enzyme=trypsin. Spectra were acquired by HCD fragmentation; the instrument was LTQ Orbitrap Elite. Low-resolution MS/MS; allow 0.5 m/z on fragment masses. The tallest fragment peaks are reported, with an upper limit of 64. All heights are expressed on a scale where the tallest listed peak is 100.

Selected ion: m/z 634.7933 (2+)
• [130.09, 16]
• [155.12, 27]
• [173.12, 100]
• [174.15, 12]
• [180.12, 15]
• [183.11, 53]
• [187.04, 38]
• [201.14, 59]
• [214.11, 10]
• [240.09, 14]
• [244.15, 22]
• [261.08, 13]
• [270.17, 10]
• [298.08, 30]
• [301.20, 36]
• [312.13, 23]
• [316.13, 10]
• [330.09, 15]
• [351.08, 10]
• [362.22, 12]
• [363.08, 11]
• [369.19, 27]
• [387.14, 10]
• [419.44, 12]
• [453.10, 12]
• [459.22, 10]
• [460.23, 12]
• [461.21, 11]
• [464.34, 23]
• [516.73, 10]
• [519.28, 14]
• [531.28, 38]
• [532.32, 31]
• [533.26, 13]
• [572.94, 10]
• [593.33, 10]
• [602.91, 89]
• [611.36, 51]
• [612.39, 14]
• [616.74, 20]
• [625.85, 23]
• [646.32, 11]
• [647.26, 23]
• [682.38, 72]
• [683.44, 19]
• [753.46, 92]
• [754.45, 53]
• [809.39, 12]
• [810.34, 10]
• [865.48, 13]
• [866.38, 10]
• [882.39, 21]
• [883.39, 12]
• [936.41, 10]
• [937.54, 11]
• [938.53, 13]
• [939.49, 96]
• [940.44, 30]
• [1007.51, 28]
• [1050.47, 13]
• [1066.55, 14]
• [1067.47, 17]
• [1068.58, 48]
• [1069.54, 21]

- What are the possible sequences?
  EAEGEAAFYGPK (99%)

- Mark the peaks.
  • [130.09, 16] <y1-17>
• [155.12, 27] <?>
• [173.12, 100] <a2>
• [174.15, 12] <?>
• [180.12, 15] <?>
• [183.11, 53] <b2-18>
• [187.04, 38] <?>
• [201.14, 59] <b2>
• [214.11, 10] <?>
• [240.09, 14] <?>
• [244.15, 22] <y2>
• [261.08, 13] <?>
• [270.17, 10] <?>
• [298.08, 30] <?>
• [301.20, 36] <y3>
• [312.13, 23] <b3-18>
• [316.13, 10] <?>
• [330.09, 15] <b3>
• [351.08, 10] <?>
• [362.22, 12] <?>
• [363.08, 11] <?>
• [369.19, 27] <b4-18>
• [387.14, 10] <b4>
• [419.44, 12] <?>
• [453.10, 12] <?>
• [459.22, 10] <?>
• [460.23, 12] <?>
• [461.21, 11] <?>
• [464.34, 23] <y4>
• [516.73, 10] <?>
• [519.28, 14] <?>
• [531.28, 38] <?>
• [532.32, 31] <?>
• [533.26, 13] <?>
• [572.94, 10] <?>
• [593.33, 10] <y5-18>
• [602.91, 89] <?>
• [611.36, 51] <y5>
• [612.39, 14] <y5 iso1>
• [616.74, 20] <?>
• [625.85, 23] <p-18^2>
• [646.32, 11] <?>
• [647.26, 23] <?>
• [682.38, 72] <y6>
• [683.44, 19] <y6 iso1>
• [753.46, 92] <y7>
• [754.45, 53] <y7 iso1>
• [809.39, 12] <?>
• [810.34, 10] <?>
• [865.48, 13] <y8-17>
• [866.38, 10] <?>
• [882.39, 21] <y8>
• [883.39, 12] <y8 iso1>
• [936.41, 10] <?>
• [937.54, 11] <?>
• [938.53, 13] <?>
• [939.49, 96] <y9>
• [940.44, 30] <y9 iso1>
• [1007.51, 28] <b10-18>
• [1050.47, 13] <?>
• [1066.55, 14] <?>
• [1067.47, 17] <?>
• [1068.58, 48] <y10>
• [1069.54, 21] <y10 iso1>

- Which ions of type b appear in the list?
  b2, b3 and b4.